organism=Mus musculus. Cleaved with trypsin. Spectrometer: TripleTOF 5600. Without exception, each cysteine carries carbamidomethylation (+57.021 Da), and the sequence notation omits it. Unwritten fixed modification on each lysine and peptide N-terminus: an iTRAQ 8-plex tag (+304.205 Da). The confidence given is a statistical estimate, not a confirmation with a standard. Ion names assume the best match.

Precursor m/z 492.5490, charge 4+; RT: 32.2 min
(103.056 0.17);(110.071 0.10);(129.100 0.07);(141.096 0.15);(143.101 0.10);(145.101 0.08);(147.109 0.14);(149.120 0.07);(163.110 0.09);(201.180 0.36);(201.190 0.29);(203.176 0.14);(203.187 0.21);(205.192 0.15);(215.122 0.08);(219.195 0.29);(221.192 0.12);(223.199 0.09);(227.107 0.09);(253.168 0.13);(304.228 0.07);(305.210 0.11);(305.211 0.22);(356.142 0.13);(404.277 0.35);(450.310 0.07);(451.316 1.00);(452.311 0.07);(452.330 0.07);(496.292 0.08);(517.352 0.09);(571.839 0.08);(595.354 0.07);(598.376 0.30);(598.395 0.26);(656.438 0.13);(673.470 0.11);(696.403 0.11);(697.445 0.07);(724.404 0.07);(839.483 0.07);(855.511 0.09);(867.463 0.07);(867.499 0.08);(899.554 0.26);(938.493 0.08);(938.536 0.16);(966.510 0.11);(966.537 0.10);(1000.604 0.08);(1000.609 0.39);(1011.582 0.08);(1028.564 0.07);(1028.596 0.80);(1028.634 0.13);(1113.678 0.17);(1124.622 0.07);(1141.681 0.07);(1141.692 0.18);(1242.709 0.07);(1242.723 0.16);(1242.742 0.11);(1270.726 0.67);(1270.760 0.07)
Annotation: 451.316: y1 +K | 598.395: y2 +F | 697.445: y3 +V | 404.277: b1 +V | 673.470: b3 +LR | 899.554: b5 +PE | 1028.596: b6 +E | 1141.692: b7 +L | 1270.726: b8 +E | 656.438: b3-17 | 1011.582: b6-17 | 1000.604: a6 | 1242.723: a8 | 356.142: int. PEE | 305.211: intact tag
Top candidate: VLRPEELEVFK
Probability correct: 99%
Alternatives: n/a
Formula: C77[13C]14H151N21[15N]2O24 | Calculated monoisotopic mass: 1966.1713 Da | Precursor error: -2.2 ppm | Residues whose order the peaks leave open: L2-R3, P4-E5